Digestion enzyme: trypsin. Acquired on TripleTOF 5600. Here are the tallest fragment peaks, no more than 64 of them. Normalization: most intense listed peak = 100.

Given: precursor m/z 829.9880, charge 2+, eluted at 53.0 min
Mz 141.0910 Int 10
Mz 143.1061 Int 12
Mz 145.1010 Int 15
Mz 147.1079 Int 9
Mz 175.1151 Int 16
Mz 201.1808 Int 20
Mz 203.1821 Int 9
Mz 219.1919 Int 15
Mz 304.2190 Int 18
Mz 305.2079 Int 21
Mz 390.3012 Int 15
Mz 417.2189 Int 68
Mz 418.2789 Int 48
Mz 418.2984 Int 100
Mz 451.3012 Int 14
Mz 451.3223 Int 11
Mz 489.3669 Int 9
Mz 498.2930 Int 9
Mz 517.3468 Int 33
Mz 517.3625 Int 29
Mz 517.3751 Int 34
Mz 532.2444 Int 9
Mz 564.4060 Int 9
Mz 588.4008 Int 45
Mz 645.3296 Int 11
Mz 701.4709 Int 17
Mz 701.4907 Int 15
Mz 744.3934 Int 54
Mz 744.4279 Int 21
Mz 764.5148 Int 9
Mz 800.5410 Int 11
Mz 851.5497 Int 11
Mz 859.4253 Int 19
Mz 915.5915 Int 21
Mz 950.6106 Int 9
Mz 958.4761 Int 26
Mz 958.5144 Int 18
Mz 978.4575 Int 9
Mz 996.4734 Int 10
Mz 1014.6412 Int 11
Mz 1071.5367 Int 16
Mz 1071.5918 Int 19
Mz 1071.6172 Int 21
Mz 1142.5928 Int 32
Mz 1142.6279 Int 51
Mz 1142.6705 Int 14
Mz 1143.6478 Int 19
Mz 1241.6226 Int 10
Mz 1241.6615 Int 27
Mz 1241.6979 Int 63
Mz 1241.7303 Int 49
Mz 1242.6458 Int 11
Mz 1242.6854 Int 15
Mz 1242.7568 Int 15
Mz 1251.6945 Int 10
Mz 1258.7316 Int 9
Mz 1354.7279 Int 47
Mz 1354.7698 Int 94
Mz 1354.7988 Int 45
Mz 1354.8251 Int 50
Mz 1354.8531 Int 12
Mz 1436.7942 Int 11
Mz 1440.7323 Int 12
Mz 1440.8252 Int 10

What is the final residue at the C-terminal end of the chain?
Arginine, symbol R.

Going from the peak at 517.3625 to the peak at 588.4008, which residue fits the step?
That is a gap of 71.0383, so it matches alanine (A) (residue mass 71.0371).

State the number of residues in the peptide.
Residues: 12.

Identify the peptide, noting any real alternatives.
1) (+304.21)-LVAIVDVIDQNR (high, 99%)

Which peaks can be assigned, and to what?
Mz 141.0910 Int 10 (unknown)
Mz 143.1061 Int 12 (unknown)
Mz 145.1010 Int 15 (unknown)
Mz 147.1079 Int 9 (unknown)
Mz 175.1151 Int 16 (unknown)
Mz 201.1808 Int 20 (unknown)
Mz 203.1821 Int 9 (unknown)
Mz 219.1919 Int 15 (unknown)
Mz 304.2190 Int 18 (unknown)
Mz 305.2079 Int 21 (unknown)
Mz 390.3012 Int 15 (a1)
Mz 417.2189 Int 68 (y3)
Mz 418.2789 Int 48 (unknown)
Mz 418.2984 Int 100 (b1)
Mz 451.3012 Int 14 (unknown)
Mz 451.3223 Int 11 (unknown)
Mz 489.3669 Int 9 (a2)
Mz 498.2930 Int 9 (unknown)
Mz 517.3468 Int 33 (unknown)
Mz 517.3625 Int 29 (b2)
Mz 517.3751 Int 34 (unknown)
Mz 532.2444 Int 9 (y4)
Mz 564.4060 Int 9 (unknown)
Mz 588.4008 Int 45 (b3)
Mz 645.3296 Int 11 (y5)
Mz 701.4709 Int 17 (unknown)
Mz 701.4907 Int 15 (b4)
Mz 744.3934 Int 54 (y6)
Mz 744.4279 Int 21 (unknown)
Mz 764.5148 Int 9 (unknown)
Mz 800.5410 Int 11 (b5)
Mz 851.5497 Int 11 (unknown)
Mz 859.4253 Int 19 (y7)
Mz 915.5915 Int 21 (b6)
Mz 950.6106 Int 9 (unknown)
Mz 958.4761 Int 26 (y8)
Mz 958.5144 Int 18 (unknown)
Mz 978.4575 Int 9 (unknown)
Mz 996.4734 Int 10 (unknown)
Mz 1014.6412 Int 11 (b7)
Mz 1071.5367 Int 16 (unknown)
Mz 1071.5918 Int 19 (y9)
Mz 1071.6172 Int 21 (unknown)
Mz 1142.5928 Int 32 (unknown)
Mz 1142.6279 Int 51 (y10)
Mz 1142.6705 Int 14 (unknown)
Mz 1143.6478 Int 19 (unknown)
Mz 1241.6226 Int 10 (unknown)
Mz 1241.6615 Int 27 (unknown)
Mz 1241.6979 Int 63 (y11)
Mz 1241.7303 Int 49 (unknown)
Mz 1242.6458 Int 11 (unknown)
Mz 1242.6854 Int 15 (unknown)
Mz 1242.7568 Int 15 (b9)
Mz 1251.6945 Int 10 (unknown)
Mz 1258.7316 Int 9 (unknown)
Mz 1354.7279 Int 47 (unknown)
Mz 1354.7698 Int 94 (unknown)
Mz 1354.7988 Int 45 (unknown)
Mz 1354.8251 Int 50 (unknown)
Mz 1354.8531 Int 12 (unknown)
Mz 1436.7942 Int 11 (unknown)
Mz 1440.7323 Int 12 (unknown)
Mz 1440.8252 Int 10 (unknown)